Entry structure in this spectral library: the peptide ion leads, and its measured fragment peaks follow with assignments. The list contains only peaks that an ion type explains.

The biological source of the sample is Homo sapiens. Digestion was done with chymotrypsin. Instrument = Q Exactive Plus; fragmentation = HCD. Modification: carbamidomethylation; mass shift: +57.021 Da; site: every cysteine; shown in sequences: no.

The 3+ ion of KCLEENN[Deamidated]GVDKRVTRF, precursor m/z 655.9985
101.108 38 a1
120.081 23 Imm-F
133.043 49 Imm-C(cam)
246.125 62 internal CL-CO
271.122 47 b2-H2O
272.105 74 b2-NH3
274.123 42 internal CL
289.132 106 b2
395.240 35 y6-NH3^2+
402.217 43 b3
403.165 40 internal CLE
403.753 999 y6^2+
522.304 24 y4
539.311 539 y9^2+
587.820 42 y10-H2O^2+
596.826 83 y10^2+
613.298 42 y15^3+
645.331 44 y11-NH3^2+
649.995 93 precursor-H2O^3+
650.325 337 precursor-NH3^3+
653.847 108 y11^2+
709.362 41 y12-H2O^2+
709.859 55 y12-NH3^2+
718.367 135 y12^2+
773.880 46 y13-H2O^2+
774.372 51 y13-NH3^2+
782.889 209 y13^2+
806.499 107 y6
830.424 38 y14-H2O^2+
830.923 68 y14-NH3^2+
839.430 352 y14^2+
889.372 73 b7
910.443 55 y15-H2O^2+
910.934 111 y15-NH3^2+
919.445 372 y15^2+
1077.620 38 y9
1160.489 147 b10
P(correct): 99%